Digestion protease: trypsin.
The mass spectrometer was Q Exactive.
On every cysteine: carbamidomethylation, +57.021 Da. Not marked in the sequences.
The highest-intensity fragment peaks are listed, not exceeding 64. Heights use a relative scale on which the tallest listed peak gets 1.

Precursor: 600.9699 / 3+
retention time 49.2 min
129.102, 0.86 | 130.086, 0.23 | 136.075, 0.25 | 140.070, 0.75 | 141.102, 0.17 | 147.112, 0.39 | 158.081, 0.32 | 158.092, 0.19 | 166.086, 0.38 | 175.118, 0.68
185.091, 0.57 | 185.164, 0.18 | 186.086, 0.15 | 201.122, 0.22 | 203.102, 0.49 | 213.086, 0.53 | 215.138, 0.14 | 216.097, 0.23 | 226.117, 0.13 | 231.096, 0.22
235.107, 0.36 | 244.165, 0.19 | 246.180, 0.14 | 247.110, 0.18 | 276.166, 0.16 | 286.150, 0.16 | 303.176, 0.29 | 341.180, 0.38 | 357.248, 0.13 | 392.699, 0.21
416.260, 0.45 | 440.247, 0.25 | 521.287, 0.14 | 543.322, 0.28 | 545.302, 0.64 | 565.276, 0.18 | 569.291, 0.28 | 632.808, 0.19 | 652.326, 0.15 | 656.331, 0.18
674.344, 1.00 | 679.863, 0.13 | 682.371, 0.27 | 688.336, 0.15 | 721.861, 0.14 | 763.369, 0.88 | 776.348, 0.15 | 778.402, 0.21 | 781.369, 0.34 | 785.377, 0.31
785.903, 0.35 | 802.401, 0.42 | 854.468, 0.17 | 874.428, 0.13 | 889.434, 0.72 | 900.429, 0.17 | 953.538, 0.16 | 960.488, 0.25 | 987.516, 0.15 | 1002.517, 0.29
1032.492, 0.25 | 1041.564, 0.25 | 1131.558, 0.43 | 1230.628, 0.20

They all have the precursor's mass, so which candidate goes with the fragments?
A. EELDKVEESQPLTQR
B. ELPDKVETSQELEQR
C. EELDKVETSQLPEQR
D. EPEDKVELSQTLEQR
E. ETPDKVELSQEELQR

Chosen: E (ETPDKVELSQEELQR). The b and y ion matches total 2 for A, 7 for B, 2 for C, 3 for D and 13 for E.

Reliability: confident
Matched peaks: y1-NH3 = 158.092 | y1 = 175.118 | int(LS) = 201.122 | a2 = 203.102 | b2-H2O = 213.086 | int(SQ) = 216.097 | b2 = 231.096 | y2-NH3 = 286.150 | y2 = 303.176 | int(PDK) = 341.180 | y6-H2O(2+) = 392.699 | y3 = 416.260 | int(PDKV) = 440.247 | y4 = 545.302 | int(PDKVE) = 569.291 | b6-H2O = 652.326 | y5-H2O = 656.331 | y5 = 674.344 | y11(2+) = 679.863 | int(PDKVEL) = 682.371 | b7-H2O = 781.369 | y6-NH3 = 785.377 | y13(2+) = 785.903 | y6 = 802.401 | y7 = 889.434 | y8 = 1002.517 | y9 = 1131.558 | y10 = 1230.628